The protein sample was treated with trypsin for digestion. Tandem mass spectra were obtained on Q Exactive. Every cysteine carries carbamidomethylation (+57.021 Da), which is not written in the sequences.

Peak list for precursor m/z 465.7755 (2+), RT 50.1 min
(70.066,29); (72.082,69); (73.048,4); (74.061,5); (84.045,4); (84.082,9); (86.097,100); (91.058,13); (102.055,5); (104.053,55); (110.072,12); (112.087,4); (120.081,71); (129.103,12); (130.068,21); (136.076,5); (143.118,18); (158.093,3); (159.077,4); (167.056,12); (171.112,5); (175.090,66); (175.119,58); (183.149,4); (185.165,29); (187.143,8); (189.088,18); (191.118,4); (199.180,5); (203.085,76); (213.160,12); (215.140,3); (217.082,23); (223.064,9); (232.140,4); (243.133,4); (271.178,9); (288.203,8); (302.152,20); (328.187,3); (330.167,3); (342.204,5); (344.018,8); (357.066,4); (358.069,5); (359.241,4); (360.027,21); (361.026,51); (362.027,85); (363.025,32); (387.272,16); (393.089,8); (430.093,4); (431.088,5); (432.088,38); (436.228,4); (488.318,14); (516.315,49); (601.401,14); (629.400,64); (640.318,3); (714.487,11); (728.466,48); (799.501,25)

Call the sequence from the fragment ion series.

Precursor record: m/z 465.7755 | charge 2+ | neutral mass 929.536 Da.

For the y series, read from the C-terminus and start from water plus a proton (19.018):
y1 175.119: +156.101 = R
y2 288.203: +113.084 = L/I
y3 387.272: +99.069 = V
y4 516.315: +129.043 = E
y5 629.400: +113.085 = L/I
y6 728.466: +99.066 = V
y7 799.501: +71.035 = A
Gap from the last y ion to MH+: 131.04 = M

The b series goes from the N-terminus, and its starting value is a proton (1.007):
b2 203.085: +202.078 = a gap (could be A + M, or D + S, or T + T, in either order)
b3 302.152: +99.067 = V

matched_peptide = MAVLEVLR; calculated_mass = 929.537 Da. The mass differences alone cannot distinguish L from I.

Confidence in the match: firm
Ions assigned: 175.119 is y1, 288.203 is y2, 387.272 is y3, 516.315 is y4, 629.400 is y5, 728.466 is y6, 799.501 is y7, 203.085 is b2, 302.152 is b3, 158.093 is y1-NH3, 271.178 is y2-NH3, 175.090 is a2, 143.118 is int. AV-CO, 171.112 is int. AV, 185.165 is int. VL-CO, 213.160 is int. VL, 215.140 is int. LE-CO, 243.133 is int. LE, 342.204 is int. VLE, 72.082 is imm(V), 84.045 is imm(E-H2O), 86.097 is imm(L/I), 102.055 is imm(E), 104.053 is imm(M), 112.087 is imm(R-NH3)
Likely co-fragmented peptide: SELISLIR [z=2] - 217.082 is b2, 330.167 is b3, 488.318 is y4, 601.401 is y5, 714.487 is y6